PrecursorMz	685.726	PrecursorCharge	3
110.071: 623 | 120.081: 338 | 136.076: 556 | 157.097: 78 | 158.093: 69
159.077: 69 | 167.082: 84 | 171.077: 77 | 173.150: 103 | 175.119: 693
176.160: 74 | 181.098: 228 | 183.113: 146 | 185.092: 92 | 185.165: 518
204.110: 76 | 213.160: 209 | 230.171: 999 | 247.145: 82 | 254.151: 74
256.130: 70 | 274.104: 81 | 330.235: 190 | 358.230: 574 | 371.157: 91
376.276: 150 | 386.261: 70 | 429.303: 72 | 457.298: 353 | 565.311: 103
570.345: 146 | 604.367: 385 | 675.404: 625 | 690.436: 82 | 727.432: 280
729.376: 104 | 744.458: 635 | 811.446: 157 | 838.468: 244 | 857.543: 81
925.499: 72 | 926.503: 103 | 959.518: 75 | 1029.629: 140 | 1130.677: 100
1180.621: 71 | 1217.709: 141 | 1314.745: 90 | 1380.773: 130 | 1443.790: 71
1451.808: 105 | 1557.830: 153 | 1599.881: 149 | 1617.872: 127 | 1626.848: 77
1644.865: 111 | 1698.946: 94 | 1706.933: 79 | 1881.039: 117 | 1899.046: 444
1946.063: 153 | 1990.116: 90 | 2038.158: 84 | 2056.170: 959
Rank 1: [TMT6plex]-QVFAYSTATIPK[TMT6plex]DR (0.99)
Calculated mass: 2054.1566 Da | From protein: Sickle tail protein homolog (KIAA1217, Q5T5P2)
Identified fragments:
imm(F) 120.081
imm(Y) 136.076
y1-NH3+ 158.093
y1+ 175.119
cleaved tag 230.171
int VF 247.145
a1+ 330.235
b1+ 358.230
a2+ 429.303
b2+ 457.298
int PK[TMT6plex]D 570.345
b3+ 604.367
b4+ 675.404
y4-NH3+ 727.432
y4+ 744.458
b5+ 838.468
y5+ 857.543
b6+ 925.499
y7+ 1029.629
y8+ 1130.677
b9-H2O+ 1180.621
y9+ 1217.709
y10+ 1380.773
y11+ 1451.808

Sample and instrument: organism=Homo sapiens. The sample: strain: iPSC line with NKX2-1 GFP and SFTPC tdTomato reporters; material: iPSC-derived alveolar epithelial type 2 cells; genotype: doxycycline-inducible KRAS G12D in AAVS1; extract: whole proteome; tmt mix: doxycycline vs vehicle. Digestion enzyme: trypsin. Instrument | Q Exactive HF-X. These are deconvoluted peaks, so an ion of higher charge, the precursor included, can appear at its 1+ m/z.